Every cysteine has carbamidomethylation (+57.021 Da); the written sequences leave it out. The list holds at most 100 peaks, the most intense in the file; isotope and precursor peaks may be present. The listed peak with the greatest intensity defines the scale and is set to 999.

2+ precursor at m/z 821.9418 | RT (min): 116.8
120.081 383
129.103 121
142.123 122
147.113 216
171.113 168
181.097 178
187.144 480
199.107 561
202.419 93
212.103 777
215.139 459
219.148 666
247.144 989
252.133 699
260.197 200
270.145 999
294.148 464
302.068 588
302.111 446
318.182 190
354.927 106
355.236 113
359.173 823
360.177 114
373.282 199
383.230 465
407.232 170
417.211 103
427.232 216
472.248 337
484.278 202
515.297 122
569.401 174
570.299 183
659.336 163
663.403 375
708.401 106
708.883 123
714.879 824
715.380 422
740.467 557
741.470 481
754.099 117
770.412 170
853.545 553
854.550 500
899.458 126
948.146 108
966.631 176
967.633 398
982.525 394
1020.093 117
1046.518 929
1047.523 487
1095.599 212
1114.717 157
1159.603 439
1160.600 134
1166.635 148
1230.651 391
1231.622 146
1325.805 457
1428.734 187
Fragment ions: 147.113 = y1 +K | 294.148 = y2 +M(ox) | 407.232 = y3 +L | 570.299 = y4 +Y | 770.412 = y6 +SL | 899.458 = y7 +E | 1046.518 = y8 +F | 1159.603 = y9 +I | 1230.651 = y10 +A | 1428.734 = y12 +PT | 714.879 = y12++ | 215.139 = b2 +LT | 484.278 = b5 +PTA | 129.103 = y1-H2O | 982.525 = y8-CH4SO | 187.144 = a2 | 252.133 = int. PTA-H2O | 270.145 = int. PTA | 383.230 = int. PTAI | 659.336 = int. PTAIFE | 120.081 = imm F | 715.380 = y12++ 13C | 1047.523 = y8 13C | 1160.600 = y9 13C
Interpretation: LTPTAIFESLYLM(ox)K
Conf.: 0.99
PTMs: oxidation on M13; Chemical formula: C77H123N15O22S; Bond coverage: 10 of 13; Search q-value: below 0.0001; Protein's organism: Liquorilactobacillus hordei; Neutral mass: 1641.869 Da; Residues whose order the peaks leave open: L1-T2, P3-T4, S9-L10
Likely also present: VFAPNFILGNPVILK (2+), giving 247.144 = b2 | 260.197 = y2 | 318.182 = b3 | 373.282 = y3 | 569.401 = y5 | 740.467 = y7 | 853.545 = y8 | 966.631 = y9

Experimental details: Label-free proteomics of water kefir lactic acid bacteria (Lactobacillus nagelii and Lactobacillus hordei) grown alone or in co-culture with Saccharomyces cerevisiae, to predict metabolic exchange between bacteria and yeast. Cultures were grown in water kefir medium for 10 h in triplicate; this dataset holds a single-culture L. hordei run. Conditions of this sample: organism: Liquorilactobacillus hordei; strain: TMW 1.1822; material: whole culture cells; treatment: none (single culture); time: 10 hour; medium: water kefir medium. The proteins were cleaved with trypsin. The mass spectrometer used was Q Exactive HF, with HCD as the fragmentation method.